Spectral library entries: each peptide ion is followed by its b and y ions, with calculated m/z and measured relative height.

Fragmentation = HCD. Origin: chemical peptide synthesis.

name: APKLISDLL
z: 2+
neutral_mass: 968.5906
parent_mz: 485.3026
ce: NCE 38
mass: [132.10,169.10,245.19,297.19,305.70,363.21,410.28,523.36,610.39,725.42,801.51,838.50]
y: [100,12,28,19,8,3,33,23,9,60,1,12]
label: ["y1","b2","y2","b3","b6++","b7++","b4","b5","b6","b7","y7","b8"]

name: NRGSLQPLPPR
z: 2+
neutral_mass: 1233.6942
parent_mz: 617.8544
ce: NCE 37
mass: [175.12,271.15,272.17,328.68,369.22,377.20,528.29,560.83,579.36,656.35,707.42,820.50,866.48,907.54,964.56]
y: [100,11,16,18,44,18,16,12,54,59,12,13,59,13,43]
label: ["y1","b2","y2","b6++","y3","b7++","b5","y10++","y5","b6","y6","y7","b8","y8","y9"]

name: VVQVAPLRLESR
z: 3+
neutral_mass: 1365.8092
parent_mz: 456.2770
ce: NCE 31
mass: [175.12,199.14,262.15,327.20,435.76,471.28,504.28,520.81,584.84,634.38]
y: [3,10,21,4,14,24,2,42,100,16]
label: ["y1","b2","y2","b3","y7++","y8++","y4","y9++","y10++","y11++"]

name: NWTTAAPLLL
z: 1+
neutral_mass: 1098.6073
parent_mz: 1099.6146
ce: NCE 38
mass: [245.19,301.13,358.27,402.18,455.32,526.36,574.26,645.30]
y: [36,100,4,19,21,3,6,5]
label: ["y2","b2","y3","b3","y4","y5","b5","b6"]

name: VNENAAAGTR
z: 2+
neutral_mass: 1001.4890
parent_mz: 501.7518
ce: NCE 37
mass: [175.12,214.12,276.17,333.19,343.16,404.23,475.26,546.30,660.34,789.38,903.43]
y: [42,52,5,31,8,63,83,74,100,94,44]
label: ["y1","b2","y2","y3","b3","y4","y5","y6","y7","y8","y9"]

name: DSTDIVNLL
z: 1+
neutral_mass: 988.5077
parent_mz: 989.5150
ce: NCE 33
mass: [203.07,245.19,304.11,419.14,532.22,631.29,745.34,858.42]
y: [18,5,17,100,47,14,10,17]
label: ["b2","y2","b3","b4","b5","b6","b7","b8"]

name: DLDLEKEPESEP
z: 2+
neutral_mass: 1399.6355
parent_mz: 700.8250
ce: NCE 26
mass: [116.07,229.12,245.11,332.15,344.15,457.23,535.26,558.24,578.77,586.27,643.29,687.28,714.37,815.38,843.41,944.42,1057.50,1069.50,1156.54,1172.53,1285.58]
y: [100,21,1,3,39,7,4,11,4,12,3,2,2,10,31,14,14,11,13,9,38]
label: ["y1","b2","y2","y3","b3","b4","b9++","y5","b10++","b5","b11++","y6","b6","y7","b7","y8","y9","b9","b10","y10","b11"]